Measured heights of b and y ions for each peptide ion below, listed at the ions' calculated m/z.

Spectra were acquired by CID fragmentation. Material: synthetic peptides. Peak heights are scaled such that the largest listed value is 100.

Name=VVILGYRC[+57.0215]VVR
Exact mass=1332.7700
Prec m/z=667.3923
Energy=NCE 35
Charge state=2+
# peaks
199.144=20 (b2)
274.187=3 (y2)
312.228=27 (b3)
373.256=5 (y3)
425.312=5 (b4)
426.729=3 (y6^2)
455.240=8 (y7^2)
481.268=3 (b8^2)
482.334=5 (b5)
511.782=18 (y8^2)
530.802=2 (b9^2)
533.286=30 (y4)
568.324=27 (y9^2)
580.336=2 (b10^2)
617.858=8 (y10^2)
645.397=25 (b6)
689.388=2 (y5)
801.498=15 (b7)
852.451=3 (y6)
909.472=12 (y7)
961.529=12 (b8)
1022.556=7 (y8)
1060.597=23 (b9)
1135.641=3 (y9)
1159.666=100 (b10)
END

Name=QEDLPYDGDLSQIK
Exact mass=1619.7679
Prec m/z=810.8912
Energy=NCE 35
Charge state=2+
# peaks
258.108=1 (b2)
373.135=6 (b3)
475.287=4 (y4)
486.219=13 (b4)
568.285=39 (y10^2)
588.372=6 (y5)
624.827=2 (y11^2)
703.398=2 (y6)
746.336=1 (b6)
760.420=17 (y7)
861.362=4 (b7)
875.447=11 (y8)
1033.411=2 (b9)
1038.510=6 (y9)
1135.563=100 (y10)
1146.495=1 (b10)
1248.647=5 (y11)
1363.674=6 (y12)
1474.670=1 (b13)
END

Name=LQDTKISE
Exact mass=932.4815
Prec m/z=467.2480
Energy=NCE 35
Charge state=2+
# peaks
148.060=3 (y1)
235.092=8 (y2)
242.150=33 (b2)
348.177=2 (y3)
357.177=7 (b3)
393.721=3 (b7^2)
410.706=12 (y7^2)
458.225=16 (b4)
476.271=2 (y4)
577.319=12 (y5)
586.320=3 (b5)
692.346=100 (y6)
699.404=10 (b6)
786.436=9 (b7)
820.405=4 (y7)
END

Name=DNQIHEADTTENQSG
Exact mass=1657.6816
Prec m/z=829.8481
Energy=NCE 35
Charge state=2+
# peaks
291.130=4 (y3)
358.136=1 (b3)
405.173=8 (y4)
471.220=4 (b4)
512.720=1 (b9^2)
534.215=3 (y5)
594.742=2 (y11^2)
608.279=5 (b5)
627.765=14 (b11^2)
635.263=22 (y6)
684.787=10 (b12^2)
715.313=5 (y13^2)
736.311=12 (y7)
737.321=9 (b6)
748.816=100 (b13^2)
772.335=6 (y14^2)
792.332=71 (b14^2)
808.358=21 (b7)
851.338=9 (y8)
922.375=3 (y9)
923.385=24 (b8)
1024.433=28 (b9)
1051.417=3 (y10)
1125.481=11 (b10)
1188.476=8 (y11)
1254.523=33 (b11)
1301.560=3 (y12)
1368.566=12 (b12)
1496.625=2 (b13)
END

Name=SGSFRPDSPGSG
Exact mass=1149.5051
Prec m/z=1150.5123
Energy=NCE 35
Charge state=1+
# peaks
535.262=9 (b5)
616.257=3 (y7)
747.342=100 (b7)
834.374=12 (b8)
919.427=1 (y9)
988.448=2 (b10)
1006.459=3 (y10)
1075.480=3 (b11)
END

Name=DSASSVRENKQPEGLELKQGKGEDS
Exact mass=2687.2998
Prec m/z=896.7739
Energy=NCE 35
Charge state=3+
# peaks
407.141=3 (y4)
535.236=24 (y5)
592.257=59 (y6)
601.792=86 (b11^2)
630.825=17 (y12^2)
650.318=7 (b12^2)
695.346=3 (y13^2)
703.337=41 (b7)
714.839=17 (b13^2)
720.316=10 (y7)
743.350=14 (b14^2)
743.873=72 (y14^2)
799.892=48 (b15^2)
807.902=10 (y15^2)
832.380=28 (b8)
848.411=45 (y8)
864.413=34 (b16^2)
871.950=7 (y16^2)
920.955=14 (b17^2)
928.971=10 (y17^2)
946.422=24 (b9)
961.495=48 (y9)
985.003=31 (b18^2)
993.492=3 (y18^2)
1049.032=14 (b19^2)
1071.543=10 (y19^2)
1074.517=100 (b10)
1077.543=21 (b20^2)
1090.537=28 (y10)
1121.077=7 (y20^2)
1141.590=38 (b21^2)
1164.593=10 (y21^2)
1202.576=90 (b11)
1203.622=48 (y11)
1208.109=7 (y22^2)
1234.622=7 (b23^2)
1243.628=10 (y23^2)
1260.643=31 (y12)
1389.686=3 (y13)
1428.671=7 (b13)
1486.738=65 (y14)
END

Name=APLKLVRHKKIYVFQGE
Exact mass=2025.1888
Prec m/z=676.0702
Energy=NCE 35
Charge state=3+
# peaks
205.082=4 (y2)
282.181=2 (b3)
333.140=4 (y3)
389.769=2 (b7^2)
410.276=4 (b4)
458.298=5 (b8^2)
480.209=5 (y4)
522.345=9 (b9^2)
523.360=5 (b5)
556.311=5 (y9^2)
579.277=5 (y5)
586.393=7 (b10^2)
624.840=5 (y10^2)
642.935=12 (b11^2)
702.891=2 (y11^2)
724.467=16 (b12^2)
742.341=4 (y6)
752.425=9 (y12^2)
774.001=65 (b13^2)
778.530=5 (b7)
808.967=21 (y13^2)
847.535=75 (b14^2)
855.425=4 (y7)
873.015=11 (y14^2)
911.564=100 (b15^2)
915.589=2 (b8)
929.557=19 (y15^2)
940.075=30 (b16^2)
978.083=4 (y16^2)
983.520=2 (y8)
1043.684=4 (b9)
END

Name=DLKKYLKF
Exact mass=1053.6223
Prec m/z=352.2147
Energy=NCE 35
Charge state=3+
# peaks
166.086=40 (y1)
243.158=13 (b4^2)
285.668=47 (y4^2)
294.181=20 (y2)
324.689=20 (b5^2)
407.265=33 (y3)
413.763=100 (y6^2)
445.279=73 (b7^2)
470.305=87 (y7^2)
485.308=20 (b4)
570.329=13 (y4)
END

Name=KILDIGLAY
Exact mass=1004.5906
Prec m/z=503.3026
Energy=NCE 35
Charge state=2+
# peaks
182.081=51 (y1)
242.186=9 (b2)
253.118=62 (y2)
355.270=21 (b3)
366.202=2 (y3)
377.247=6 (b7^2)
412.766=24 (b8^2)
423.224=35 (y4)
470.297=16 (b4)
536.308=12 (y5)
583.381=56 (b5)
640.403=5 (b6)
651.335=22 (y6)
753.487=93 (b7)
764.419=5 (y7)
824.524=100 (b8)
END

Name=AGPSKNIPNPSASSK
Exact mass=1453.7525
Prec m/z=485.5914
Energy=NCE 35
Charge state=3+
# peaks
288.653=22 (y6^2)
321.177=20 (y3)
334.690=5 (b7^2)
383.216=5 (b8^2)
392.214=5 (y4)
394.201=100 (y8^2)
440.238=27 (b9^2)
441.246=12 (b5)
479.246=7 (y5)
571.812=5 (y11^2)
576.299=54 (y6)
615.328=5 (y12^2)
663.854=29 (y13^2)
668.373=49 (b7)
690.342=10 (y7)
692.365=5 (y14^2)
787.394=12 (y8)
879.468=7 (b9)
END